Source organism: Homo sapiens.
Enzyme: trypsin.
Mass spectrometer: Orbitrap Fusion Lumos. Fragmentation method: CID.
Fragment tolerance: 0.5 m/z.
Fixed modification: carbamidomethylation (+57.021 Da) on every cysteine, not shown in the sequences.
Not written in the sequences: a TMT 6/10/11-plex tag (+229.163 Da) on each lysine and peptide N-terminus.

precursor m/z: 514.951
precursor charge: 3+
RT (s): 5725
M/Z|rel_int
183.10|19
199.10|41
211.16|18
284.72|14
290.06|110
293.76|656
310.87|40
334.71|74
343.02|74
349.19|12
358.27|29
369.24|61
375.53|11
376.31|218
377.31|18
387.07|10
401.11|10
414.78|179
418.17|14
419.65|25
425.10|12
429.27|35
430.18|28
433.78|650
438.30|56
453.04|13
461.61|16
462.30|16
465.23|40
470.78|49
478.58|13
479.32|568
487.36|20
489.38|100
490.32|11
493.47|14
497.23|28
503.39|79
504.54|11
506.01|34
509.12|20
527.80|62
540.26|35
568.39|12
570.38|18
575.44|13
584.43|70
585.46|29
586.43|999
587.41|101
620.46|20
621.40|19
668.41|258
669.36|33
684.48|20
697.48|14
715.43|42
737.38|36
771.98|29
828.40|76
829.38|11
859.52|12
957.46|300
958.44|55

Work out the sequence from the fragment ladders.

The precursor appears at m/z 514.951 with charge 3+; its neutral mass is 1541.831 Da.

From a start of water plus a proton (19.018), the y ions read from the C-terminal end:
y1 376.31: +357.29 = K(+229.16)
y2 489.38: +113.07 = L/I
y3 586.43: +97.05 = P
y4 715.43: +129.00 = E
From the last y ion up to MH+: 827.41 = residues left unassigned

The b series is read from the N-terminus and starts from a proton (1.007):
b2 540.26: +539.25 = perhaps F + Y, or M(+15.99) + Y, after taking off the terminal +229.16 (order unknown)
b3 668.41: +128.15 = Q
b4 828.40: +159.99 = C(+57.02)
b5 957.46: +129.06 = E
Difference between MH+ less water and the last b ion: 567.37 = residues left unassigned

Together the steps give [gap 539.25]QCEPLK, with each open stretch written as its mass. Read L as L or I.

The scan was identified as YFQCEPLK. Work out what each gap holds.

539.25 Da is [TMT6plex]-YF, whose residues add up to 539.295.
Its calculated mass is 1541.832 Da, and the precursor gives 1541.831.

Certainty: 0.99
Labelled peaks:
y3++	293.76
y1	376.31
y1 isotope	377.31
b4++	414.78
y5-H2O++	429.27
y5++	438.30
b5++	479.32
y2	489.38
y2 isotope	490.32
b6++	527.80
b2	540.26
b7++	584.43
y3	586.43
y3 isotope	587.41
b3	668.41
b3 isotope	669.36
y4	715.43
b4	828.40
b4 isotope	829.38
b5	957.46
b5 isotope	958.44